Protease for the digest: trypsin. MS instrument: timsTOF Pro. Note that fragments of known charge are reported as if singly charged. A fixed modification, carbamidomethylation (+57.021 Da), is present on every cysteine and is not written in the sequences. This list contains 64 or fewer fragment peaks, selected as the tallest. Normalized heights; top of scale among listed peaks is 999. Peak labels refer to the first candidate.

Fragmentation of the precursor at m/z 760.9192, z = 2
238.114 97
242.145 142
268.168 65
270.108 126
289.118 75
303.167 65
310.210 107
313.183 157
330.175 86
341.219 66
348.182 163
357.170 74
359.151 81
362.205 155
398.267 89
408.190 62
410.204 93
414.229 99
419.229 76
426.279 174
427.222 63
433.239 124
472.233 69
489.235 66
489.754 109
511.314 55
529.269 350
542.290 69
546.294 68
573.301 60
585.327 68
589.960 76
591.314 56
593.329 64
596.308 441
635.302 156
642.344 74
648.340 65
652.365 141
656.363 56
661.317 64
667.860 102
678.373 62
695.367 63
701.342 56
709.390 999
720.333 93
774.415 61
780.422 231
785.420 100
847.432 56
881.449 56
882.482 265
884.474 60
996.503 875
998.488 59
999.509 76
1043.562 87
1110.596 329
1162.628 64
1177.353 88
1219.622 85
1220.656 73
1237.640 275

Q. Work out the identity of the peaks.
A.
| m/z | ion |
|---|---|
| 362.205 | y4 |
| 433.239 | y5 |
| 596.308 | y6 |
| 709.390 | y7 |
| 780.422 | y8 |
| 996.503 | y10 |
| 1237.640 | y13 |
| 341.219 | b4 |
| 489.754 | y10-18^2+ |
| 546.294 | y11-18^2+ |
| 1162.628 | y12-18 |
| 1219.622 | y13-18 |
| 419.229 | internal-ALYA |

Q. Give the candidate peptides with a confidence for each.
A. VALGALDTALYAAGSK - 99%

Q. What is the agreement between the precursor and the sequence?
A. Calculation gives m/z 760.9196, hence an error of -0.5 ppm.

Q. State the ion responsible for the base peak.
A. The ion y7 accounts for m/z 709.390: the last 7 residues (LYAAGSK), charge 1+.